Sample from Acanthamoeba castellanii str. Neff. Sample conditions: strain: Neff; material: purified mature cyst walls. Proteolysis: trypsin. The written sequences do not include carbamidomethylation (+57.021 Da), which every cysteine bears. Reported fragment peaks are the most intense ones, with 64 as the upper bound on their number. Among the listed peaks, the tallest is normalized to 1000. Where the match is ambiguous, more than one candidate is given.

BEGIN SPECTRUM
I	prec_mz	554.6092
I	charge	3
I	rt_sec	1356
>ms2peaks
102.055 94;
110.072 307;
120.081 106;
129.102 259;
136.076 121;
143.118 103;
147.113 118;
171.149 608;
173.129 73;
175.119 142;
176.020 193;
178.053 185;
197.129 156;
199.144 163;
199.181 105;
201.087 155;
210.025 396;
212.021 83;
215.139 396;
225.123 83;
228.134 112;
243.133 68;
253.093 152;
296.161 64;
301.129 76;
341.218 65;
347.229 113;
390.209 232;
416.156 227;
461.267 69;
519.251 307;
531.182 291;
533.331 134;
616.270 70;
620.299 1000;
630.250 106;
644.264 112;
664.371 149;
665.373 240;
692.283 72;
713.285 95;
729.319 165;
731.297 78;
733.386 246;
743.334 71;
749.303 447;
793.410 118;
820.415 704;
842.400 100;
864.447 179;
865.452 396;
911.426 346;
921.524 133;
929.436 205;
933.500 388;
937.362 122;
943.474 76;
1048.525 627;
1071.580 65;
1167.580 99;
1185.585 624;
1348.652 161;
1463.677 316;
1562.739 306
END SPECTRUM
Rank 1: VVDYHDISITENTR - 99%
PTMs: none
Elemental formula: C71H112N20O26
Cleavages seen: 12 of 13
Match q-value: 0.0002
Residues whose order the peaks leave open: N12-T13
Assigned peaks: 620.299 (y(5)), 820.415 (y(7)), 1048.525 (y(9)), 1185.585 (y(10)), 171.149 (a(2)), 215.139 (internal-IT), 933.500 (y(8)), 911.426 (b(8)-H2O), 1463.677 (y(12)), 519.251 (y(4)), 110.072 (imm. H), 1562.739 (y(13)), 531.182 (internal-DYHD), 733.386 (y(6)), 390.209 (y(3)), 416.156 (internal-DYH), 929.436 (b(8)), 729.319 (b(6)), 199.144 (b(2)), 1348.652 (y(11)), 197.129 (internal-IT-H2O), 253.093 (internal-HD), 175.119 (y(1)), 136.076 (imm. Y), 842.400 (b(7)), 1167.580 (y(10)-H2O), 102.055 (imm. E), 301.129 (internal-YH), 296.161 (b(3)-H2O)